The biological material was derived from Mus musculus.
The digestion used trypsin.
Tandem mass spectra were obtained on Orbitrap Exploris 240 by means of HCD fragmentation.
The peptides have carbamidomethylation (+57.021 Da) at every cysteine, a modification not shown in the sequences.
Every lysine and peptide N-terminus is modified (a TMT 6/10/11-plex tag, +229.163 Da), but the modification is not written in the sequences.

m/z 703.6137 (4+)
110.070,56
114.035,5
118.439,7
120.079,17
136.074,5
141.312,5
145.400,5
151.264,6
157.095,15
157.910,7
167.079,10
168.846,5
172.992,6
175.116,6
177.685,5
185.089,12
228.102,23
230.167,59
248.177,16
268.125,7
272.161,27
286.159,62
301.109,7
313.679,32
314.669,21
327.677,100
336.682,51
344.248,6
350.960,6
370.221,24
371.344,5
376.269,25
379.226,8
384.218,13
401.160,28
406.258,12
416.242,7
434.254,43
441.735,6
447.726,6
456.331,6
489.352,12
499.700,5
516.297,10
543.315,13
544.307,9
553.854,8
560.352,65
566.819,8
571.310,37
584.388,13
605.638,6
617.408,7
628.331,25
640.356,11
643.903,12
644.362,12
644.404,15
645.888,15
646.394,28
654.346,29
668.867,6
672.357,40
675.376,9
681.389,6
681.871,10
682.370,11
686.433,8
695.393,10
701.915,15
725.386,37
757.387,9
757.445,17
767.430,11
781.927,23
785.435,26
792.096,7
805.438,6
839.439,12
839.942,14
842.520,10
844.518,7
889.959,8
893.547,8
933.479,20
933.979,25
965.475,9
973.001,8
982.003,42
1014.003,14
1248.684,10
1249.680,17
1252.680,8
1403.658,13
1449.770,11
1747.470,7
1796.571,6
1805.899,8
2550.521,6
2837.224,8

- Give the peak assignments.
  Imm-H (110.070) | Imm-F (120.079) | internal-PS-CO (157.095) | internal-PS-H2O (167.079) | internal-PS (185.089) | whole tag (230.167) | b3^2+ (286.159) | b4-H2O^2+ (327.677) | b4^2+ (336.682) | y1 (376.269) | b5-H2O^2+ (384.218) | internal-PSTD (401.160) | a2 (406.258) | y5^2+ (416.242) | b2 (434.254) | y7^2+ (516.297) | a3 (543.315) | y3 (560.352) | y8^2+ (566.819) | b3 (571.310) | y9^2+ (640.356) | a4 (644.362) | b4-H2O (654.346) | b4 (672.357) | y4 (675.376) | y11-CH4SO^2+ (725.386) | y11^2+ (757.387) | a5 (757.445) | b5-H2O (767.430) | b5 (785.435) | y15-CH4SO^2+ (933.479) | y15-CH4SO^2+ isotope (933.979) | y15^2+ (965.475) | y16-CH4SO^2+ (982.003) | y16^2+ (1014.003) | y11-CH4SO (1449.770)

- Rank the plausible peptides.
  GFHTIPSTDISM[Oxidation]FTLSRDPSK
P(correct): 99%
Runners-up: none found

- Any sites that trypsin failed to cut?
  Missed sites: 1, after R17.